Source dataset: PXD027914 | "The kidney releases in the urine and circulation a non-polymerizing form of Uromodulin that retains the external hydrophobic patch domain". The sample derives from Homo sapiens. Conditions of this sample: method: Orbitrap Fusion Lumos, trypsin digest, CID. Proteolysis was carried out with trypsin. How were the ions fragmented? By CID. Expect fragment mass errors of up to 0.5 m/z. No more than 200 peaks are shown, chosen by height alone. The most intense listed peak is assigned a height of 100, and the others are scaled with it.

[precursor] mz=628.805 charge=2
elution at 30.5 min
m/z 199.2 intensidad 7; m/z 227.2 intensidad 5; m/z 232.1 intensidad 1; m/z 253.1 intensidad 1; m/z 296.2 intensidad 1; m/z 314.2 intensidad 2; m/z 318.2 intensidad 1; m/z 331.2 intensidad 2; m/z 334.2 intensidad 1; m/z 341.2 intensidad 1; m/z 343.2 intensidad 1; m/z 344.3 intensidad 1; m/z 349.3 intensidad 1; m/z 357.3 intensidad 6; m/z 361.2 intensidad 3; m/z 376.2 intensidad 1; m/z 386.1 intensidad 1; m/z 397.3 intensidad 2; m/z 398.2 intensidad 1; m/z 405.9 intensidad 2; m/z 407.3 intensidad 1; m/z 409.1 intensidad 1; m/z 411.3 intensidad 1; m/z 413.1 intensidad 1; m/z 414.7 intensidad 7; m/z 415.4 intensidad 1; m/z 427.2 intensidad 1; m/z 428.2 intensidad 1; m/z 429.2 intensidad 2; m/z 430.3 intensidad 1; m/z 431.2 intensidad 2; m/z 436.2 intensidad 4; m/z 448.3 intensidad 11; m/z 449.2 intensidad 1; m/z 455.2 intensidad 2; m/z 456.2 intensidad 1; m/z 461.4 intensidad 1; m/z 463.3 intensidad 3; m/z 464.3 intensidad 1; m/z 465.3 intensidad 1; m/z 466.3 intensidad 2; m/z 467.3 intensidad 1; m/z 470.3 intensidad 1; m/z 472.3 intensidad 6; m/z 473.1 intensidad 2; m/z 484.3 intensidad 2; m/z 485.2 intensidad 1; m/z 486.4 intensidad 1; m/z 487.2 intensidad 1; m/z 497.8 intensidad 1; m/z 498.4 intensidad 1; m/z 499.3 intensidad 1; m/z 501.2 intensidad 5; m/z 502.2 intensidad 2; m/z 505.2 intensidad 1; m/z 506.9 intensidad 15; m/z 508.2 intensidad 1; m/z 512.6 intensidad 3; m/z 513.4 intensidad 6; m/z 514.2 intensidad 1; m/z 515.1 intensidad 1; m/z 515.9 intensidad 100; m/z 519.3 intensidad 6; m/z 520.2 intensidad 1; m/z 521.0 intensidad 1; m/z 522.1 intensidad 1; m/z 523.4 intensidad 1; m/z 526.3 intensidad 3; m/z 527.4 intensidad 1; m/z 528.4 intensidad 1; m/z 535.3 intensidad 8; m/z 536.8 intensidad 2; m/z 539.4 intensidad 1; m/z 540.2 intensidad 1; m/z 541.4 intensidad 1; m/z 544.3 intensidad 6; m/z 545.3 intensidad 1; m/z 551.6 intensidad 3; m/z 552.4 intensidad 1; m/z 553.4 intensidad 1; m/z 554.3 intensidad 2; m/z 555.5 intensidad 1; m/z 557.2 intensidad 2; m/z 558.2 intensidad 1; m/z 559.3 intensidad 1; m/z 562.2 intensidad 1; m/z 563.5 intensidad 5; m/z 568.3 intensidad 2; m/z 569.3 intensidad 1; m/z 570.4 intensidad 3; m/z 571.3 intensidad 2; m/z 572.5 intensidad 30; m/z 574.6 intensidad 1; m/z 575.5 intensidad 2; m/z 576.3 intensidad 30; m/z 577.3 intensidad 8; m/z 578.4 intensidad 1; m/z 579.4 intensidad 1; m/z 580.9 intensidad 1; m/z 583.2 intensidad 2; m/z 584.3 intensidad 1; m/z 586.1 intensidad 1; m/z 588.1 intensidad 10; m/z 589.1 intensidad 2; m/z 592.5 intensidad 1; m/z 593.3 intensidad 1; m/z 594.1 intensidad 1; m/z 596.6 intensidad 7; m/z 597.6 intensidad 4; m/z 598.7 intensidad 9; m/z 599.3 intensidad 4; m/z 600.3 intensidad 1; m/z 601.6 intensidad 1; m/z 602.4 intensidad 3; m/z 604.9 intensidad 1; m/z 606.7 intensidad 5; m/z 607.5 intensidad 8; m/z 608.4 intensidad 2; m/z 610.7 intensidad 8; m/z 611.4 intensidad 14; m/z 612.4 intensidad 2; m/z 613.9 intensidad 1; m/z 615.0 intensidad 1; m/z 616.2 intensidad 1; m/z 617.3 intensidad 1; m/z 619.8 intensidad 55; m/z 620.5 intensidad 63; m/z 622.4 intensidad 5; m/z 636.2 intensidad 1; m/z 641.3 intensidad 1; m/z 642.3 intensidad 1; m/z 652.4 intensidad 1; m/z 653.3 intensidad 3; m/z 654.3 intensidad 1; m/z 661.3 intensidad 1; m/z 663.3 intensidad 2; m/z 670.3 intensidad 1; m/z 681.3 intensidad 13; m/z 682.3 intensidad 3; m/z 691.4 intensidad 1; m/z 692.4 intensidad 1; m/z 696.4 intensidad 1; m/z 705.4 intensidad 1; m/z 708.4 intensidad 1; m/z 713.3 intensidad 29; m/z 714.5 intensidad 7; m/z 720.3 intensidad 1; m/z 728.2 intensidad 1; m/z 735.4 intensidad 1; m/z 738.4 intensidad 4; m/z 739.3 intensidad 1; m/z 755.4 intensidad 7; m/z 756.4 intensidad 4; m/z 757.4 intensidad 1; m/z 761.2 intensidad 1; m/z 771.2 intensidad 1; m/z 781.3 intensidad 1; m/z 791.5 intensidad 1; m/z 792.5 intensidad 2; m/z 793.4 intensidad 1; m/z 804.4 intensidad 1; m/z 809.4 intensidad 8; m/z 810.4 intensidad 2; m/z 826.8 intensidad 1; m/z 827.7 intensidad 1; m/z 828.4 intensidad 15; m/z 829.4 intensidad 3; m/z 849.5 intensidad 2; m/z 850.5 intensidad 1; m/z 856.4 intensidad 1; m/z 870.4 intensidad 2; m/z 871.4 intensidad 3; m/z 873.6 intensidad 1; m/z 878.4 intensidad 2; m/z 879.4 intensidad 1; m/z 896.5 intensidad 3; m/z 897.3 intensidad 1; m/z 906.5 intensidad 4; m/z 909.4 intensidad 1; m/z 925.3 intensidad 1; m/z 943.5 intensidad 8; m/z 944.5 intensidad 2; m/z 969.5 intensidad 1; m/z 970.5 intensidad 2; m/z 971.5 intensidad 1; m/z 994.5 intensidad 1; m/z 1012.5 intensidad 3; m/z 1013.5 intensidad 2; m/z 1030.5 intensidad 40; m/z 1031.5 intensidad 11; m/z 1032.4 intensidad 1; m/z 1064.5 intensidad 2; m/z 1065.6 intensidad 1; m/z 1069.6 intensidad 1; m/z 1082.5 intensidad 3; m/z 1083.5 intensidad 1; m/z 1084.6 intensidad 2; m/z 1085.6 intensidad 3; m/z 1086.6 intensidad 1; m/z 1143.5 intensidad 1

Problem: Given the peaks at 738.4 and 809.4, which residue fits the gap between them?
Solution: They sit 71.0 apart, and that matches alanine (A) (residue mass 71.0).

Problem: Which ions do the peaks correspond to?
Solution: 361.2: y2+ +WR | 448.3: y3+ +S | 519.3: y4+ +A | 576.3: y5+ +G | 713.3: y6+ +H | 828.4: y7+ +D | 414.7: y7++ | 943.5: y8+ +D | 1030.5: y9+ +S | 515.9: y9++ | 572.5: y10++ +L | 227.2: b2+ +LL | 429.2: b4+ +SD | 544.3: b5+ +D | 681.3: b6+ +H | 738.4: b7+ +G | 809.4: b8+ +A | 896.5: b9+ +S | 1082.5: b10+ +W | 1012.5: y9-H2O+ | 506.9: y9-H2O++ | 526.3: b5-H2O+ | 1064.5: b10-H2O+ | 199.2: a2+ | 653.3: a6+ | 619.8: precursor-H2O++ | 430.3: b4+ 13C | 449.2: y3+ 13C | 520.2: y4+ 13C | 527.4: b5-H2O+ 13C | 545.3: b5+ 13C | 577.3: y5+ 13C | 682.3: b6+ 13C | 714.5: y6+ 13C | 739.3: b7+ 13C | 829.4: y7+ 13C | 897.3: b9+ 13C | 944.5: y8+ 13C | 1031.5: y9+ 13C | 1065.6: b10-H2O+ 13C | 1083.5: b10+ 13C

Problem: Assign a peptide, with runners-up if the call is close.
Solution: LLSDDHGASWR
P(correct): 99%

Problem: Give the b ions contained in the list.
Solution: b2, b4, b5, b6, b7, b8, b9 and b10.

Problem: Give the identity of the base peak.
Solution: The ion observed at m/z 515.9 is y9++. It represents the last 9 residues (SDDHGASWR), charge 2+.

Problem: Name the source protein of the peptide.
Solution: Sialidase-1 (NEU1, Q99519), residues 231 to 241.

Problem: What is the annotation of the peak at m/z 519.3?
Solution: The ion y4+ accounts for m/z 519.3: the last 4 residues (ASWR), charge 1+.